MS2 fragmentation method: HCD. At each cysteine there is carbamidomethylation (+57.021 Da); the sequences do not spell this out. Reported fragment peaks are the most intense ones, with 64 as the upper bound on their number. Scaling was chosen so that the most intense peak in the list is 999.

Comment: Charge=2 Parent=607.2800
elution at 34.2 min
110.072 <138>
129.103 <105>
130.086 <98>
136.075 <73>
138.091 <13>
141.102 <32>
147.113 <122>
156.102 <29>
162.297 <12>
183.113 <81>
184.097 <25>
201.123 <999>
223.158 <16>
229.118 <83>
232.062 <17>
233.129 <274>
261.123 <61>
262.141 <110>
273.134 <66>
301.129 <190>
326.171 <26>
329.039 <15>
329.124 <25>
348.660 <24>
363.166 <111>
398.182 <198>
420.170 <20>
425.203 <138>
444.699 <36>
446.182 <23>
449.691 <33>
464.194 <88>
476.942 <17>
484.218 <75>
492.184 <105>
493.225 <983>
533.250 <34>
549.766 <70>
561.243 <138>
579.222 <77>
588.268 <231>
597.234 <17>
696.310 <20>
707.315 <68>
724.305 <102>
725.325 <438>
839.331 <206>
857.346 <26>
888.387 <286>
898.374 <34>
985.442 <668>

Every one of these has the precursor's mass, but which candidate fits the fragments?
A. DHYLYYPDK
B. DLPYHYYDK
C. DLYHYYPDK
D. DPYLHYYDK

It is B, DLPYHYYDK. A count of matched b and y ions gives 3 for A, 13 for B, 6 for C and 7 for D.

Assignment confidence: very strong
Fragment ions: 110.072 is imm(H); 129.103 is y1-H2O; 130.086 is y1-NH3; 136.075 is imm(Y); 147.113 is y1; 201.123 is a2; 229.118 is b2; 233.129 is int(PY-CO); 261.123 is int(PY); 262.141 is y2; 273.134 is int(YH-CO); 301.129 is int(YH); 326.171 is b3; 363.166 is y5 2+; 398.182 is int(PYH); 425.203 is y3; 444.699 is y6 2+; 464.194 is int(YHY); 484.218 is y7-H2O 2+; 493.225 is y7 2+; 549.766 is y8 2+; 561.243 is int(PYHY); 579.222 is int(HYYD); 588.268 is y4; 707.315 is y5-H2O; 724.305 is int(PYHYY); 725.325 is y5; 839.331 is int(PYHYYD); 888.387 is y6; 985.442 is y7